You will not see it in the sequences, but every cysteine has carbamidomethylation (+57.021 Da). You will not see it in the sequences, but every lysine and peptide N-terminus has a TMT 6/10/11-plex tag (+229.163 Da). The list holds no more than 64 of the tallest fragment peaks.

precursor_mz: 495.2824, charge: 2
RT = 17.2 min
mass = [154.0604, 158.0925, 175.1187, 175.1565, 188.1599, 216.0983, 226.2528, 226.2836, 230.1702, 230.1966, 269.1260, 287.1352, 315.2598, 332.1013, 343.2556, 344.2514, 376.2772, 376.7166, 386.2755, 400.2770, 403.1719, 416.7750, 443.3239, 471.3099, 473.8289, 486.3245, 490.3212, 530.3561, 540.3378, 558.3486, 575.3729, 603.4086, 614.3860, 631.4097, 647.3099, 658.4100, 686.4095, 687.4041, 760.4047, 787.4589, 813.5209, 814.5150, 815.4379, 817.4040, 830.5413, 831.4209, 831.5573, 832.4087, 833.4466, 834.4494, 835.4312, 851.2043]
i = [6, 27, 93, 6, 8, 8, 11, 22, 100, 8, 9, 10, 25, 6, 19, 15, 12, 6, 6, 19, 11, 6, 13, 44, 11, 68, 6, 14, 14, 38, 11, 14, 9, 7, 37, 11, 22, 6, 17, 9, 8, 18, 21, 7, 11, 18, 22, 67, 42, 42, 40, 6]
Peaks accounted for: 175.1187 = y1 | 647.3099 = y6 | 343.2556 = b1 | 400.2770 = b2 | 471.3099 = b3 | 558.3486 = b4 | 686.4095 = b5 | 815.4379 = b6 | 158.0925 = y1-NH3 | 287.1352 = y2-NH3 | 540.3378 = b4-H2O | 315.2598 = a1 | 443.3239 = a3 | 658.4100 = a5 | 216.0983 = GAS internal | 230.1702 = cleaved tag
Top hit: LGASQER [strong]
Formula: C38[13C]4H73N12[15N]O14
Monoisotopic mass: 988.5504 Da
Matched intensity: 46%
Cleavages seen: 6 of 6
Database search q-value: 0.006
From protein: Elongin-A (ELOA, Q14241)
Order taken from the database: none

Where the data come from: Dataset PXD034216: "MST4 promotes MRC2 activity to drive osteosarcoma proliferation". Source species: Homo sapiens. Recorded for this sample: strain: SaOS-2; material: osteosarcoma cells; tmt mix: MST4 overexpression and empty vector control, three replicates each. Protein cleavage by trypsin. Which instrument and fragmentation? Orbitrap Fusion and HCD.